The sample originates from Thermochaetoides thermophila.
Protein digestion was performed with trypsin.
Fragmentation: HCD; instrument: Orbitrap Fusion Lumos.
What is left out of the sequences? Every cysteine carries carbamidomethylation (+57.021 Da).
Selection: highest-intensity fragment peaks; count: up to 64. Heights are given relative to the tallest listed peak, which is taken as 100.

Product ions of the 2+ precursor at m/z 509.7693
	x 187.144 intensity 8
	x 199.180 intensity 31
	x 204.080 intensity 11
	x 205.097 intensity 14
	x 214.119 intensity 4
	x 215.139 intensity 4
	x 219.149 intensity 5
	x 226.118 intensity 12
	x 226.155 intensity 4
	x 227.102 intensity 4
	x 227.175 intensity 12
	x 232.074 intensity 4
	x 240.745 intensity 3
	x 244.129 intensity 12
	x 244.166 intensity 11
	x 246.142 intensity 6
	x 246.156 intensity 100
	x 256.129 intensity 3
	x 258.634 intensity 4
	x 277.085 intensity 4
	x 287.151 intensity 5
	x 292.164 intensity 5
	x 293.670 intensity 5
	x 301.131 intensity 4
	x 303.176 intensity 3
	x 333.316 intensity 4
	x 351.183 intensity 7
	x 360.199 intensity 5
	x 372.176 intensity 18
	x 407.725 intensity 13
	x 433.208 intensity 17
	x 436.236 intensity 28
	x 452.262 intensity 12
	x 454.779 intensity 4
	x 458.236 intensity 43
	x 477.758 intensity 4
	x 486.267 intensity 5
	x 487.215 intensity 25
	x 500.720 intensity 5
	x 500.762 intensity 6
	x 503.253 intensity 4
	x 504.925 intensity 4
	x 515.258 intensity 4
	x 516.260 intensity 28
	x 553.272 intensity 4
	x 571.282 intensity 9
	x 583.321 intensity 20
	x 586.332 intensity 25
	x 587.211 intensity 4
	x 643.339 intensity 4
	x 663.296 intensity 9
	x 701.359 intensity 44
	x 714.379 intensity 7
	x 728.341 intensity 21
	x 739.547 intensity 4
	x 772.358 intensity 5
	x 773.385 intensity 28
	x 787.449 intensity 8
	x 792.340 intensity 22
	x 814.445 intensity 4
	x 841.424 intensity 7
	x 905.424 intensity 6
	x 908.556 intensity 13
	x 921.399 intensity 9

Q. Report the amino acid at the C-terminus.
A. Arginine, i.e. R.

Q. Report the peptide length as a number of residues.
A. 9 residues in total.

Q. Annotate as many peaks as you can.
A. [(205.097, "b2"), (226.155, "int KP"), (244.129, "int DK"), (246.156, "y2"), (293.670, "y5++"), (351.183, "y6++"), (407.725, "y7++"), (433.208, "b4"), (436.236, "y8++"), (458.236, "y4"), (500.762, "p-H2O++"), (586.332, "y5"), (701.359, "y6"), (773.385, "b7"), (814.445, "y7")]

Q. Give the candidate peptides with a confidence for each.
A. FGIDKPDAR (confidence 0.99)
Another precursor seems to contribute: ILEM(ox)PPM(ox)R (2+), giving b2 227.175, b4 503.253, y4 516.260, y5 663.296, y6 792.340, y7 905.424